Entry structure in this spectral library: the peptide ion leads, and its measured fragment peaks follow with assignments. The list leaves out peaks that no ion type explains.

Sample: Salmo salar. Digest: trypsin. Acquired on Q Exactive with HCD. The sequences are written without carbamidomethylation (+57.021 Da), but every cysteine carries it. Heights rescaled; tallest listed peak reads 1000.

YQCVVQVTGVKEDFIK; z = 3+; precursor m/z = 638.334
(101.072,43) = imm Q
(120.081,56) = imm F
(129.102,167) = y1-H2O
(130.086,107) = y1-NH3
(133.043,39) = imm C(cam)
(136.076,1000) = imm Y
(147.113,154) = y1
(157.097,31) = int. GV
(228.134,94) = int. VQ
(232.112,261) = int. CV-CO
(260.107,198) = int. CV
(275.103,90) = b2-NH3
(292.129,175) = b2
(327.202,38) = int. VVQ
(359.175,59) = int. CVV
(407.265,39) = y3
(487.233,41) = int. QCVV
(623.842,49) = y11-NH3++
(651.335,33) = y5
(681.884,39) = y12++
(682.387,46) = y12++ iso1
(779.428,54) = y6
(811.442,36) = y14++
(935.519,59) = y8
(1036.569,99) = y9
(1135.633,62) = y10
Posterior probability: 99%

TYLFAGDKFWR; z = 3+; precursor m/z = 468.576
(120.081,588) = imm F
(136.076,508) = imm Y
(173.056,84) = int. GD
(175.120,123) = y1
(191.118,103) = int. FA-CO
(219.113,93) = int. FA
(233.165,296) = int. LF-CO
(237.124,1000) = a2
(249.161,112) = int. YL-CO
(261.161,125) = int. LF
(265.119,112) = b2
(277.155,69) = int. YL
(361.199,85) = y2
(440.229,232) = y7++
(508.269,141) = y3
(513.764,170) = y8++
(570.304,83) = y9++
(636.363,172) = y4
(751.391,57) = y5
(808.412,204) = y6
(879.446,277) = y7
Posterior probability: 99%

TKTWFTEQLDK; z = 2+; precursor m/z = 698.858
(101.071,28) = imm Q
(120.081,25) = imm F
(129.102,1000) = y1-H2O
(130.086,62) = y1-NH3
(147.113,81) = y1
(159.092,24) = imm W
(212.139,116) = b2-H2O
(213.123,27) = b2-NH3
(230.150,435) = b2
(244.130,16) = y2-H2O
(260.139,36) = int. TW-CO
(262.140,99) = y2
(288.135,71) = int. TW
(313.186,28) = b3-H2O
(331.198,106) = b3
(357.176,16) = int. QLD
(359.158,30) = int. TEQ
(375.224,45) = y3
(435.201,26) = int. TWF
(485.272,21) = y4-H2O
(486.258,38) = y4-NH3
(503.286,54) = y4
(632.324,35) = y5
(648.331,28) = y10++
(689.851,18) = precursor-H2O++
(690.353,25) = precursor-H2O++ iso1
(733.374,97) = y6
(880.440,148) = y7
(1066.520,128) = y8
(1149.548,33) = y9-H2O
(1167.568,185) = y9
Posterior probability: 99%

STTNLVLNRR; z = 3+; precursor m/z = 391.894
(112.087,96) = imm R-NH3
(161.092,284) = a2
(171.076,110) = b2-H2O
(175.119,286) = y1
(189.086,166) = b2
(216.097,242) = int. TN
(279.676,120) = y4++
(329.214,132) = y5++
(385.752,203) = y6++
(434.262,104) = y7-NH3++
(442.773,423) = y7++
(484.293,68) = y8-H2O++
(484.786,60) = y8-NH3++
(493.297,1000) = y8++
(541.318,188) = y4-NH3
(543.819,129) = y9++
(558.345,57) = y4
(640.384,133) = y5-NH3
(753.464,59) = y6-NH3
Posterior probability: 99%

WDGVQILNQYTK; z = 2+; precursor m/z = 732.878
(101.072,221) = imm Q
(129.103,1000) = y1-H2O
(130.086,174) = y1-NH3
(136.076,469) = imm Y
(147.113,261) = y1
(159.092,866) = imm W
(199.181,132) = int. IL-CO
(227.176,121) = int. IL
(228.134,97) = int. VQ
(243.110,169) = int. NQ
(248.161,134) = y2
(285.156,101) = int. GVQ
(302.115,273) = b2
(359.135,432) = b3
(411.226,152) = y3
(430.209,166) = a4
(458.206,97) = b4
(653.324,250) = y5
(766.411,338) = y6
(879.497,280) = y7
(990.538,171) = y8-NH3
(1007.558,220) = y8
(1163.630,108) = y10
Posterior probability: 99%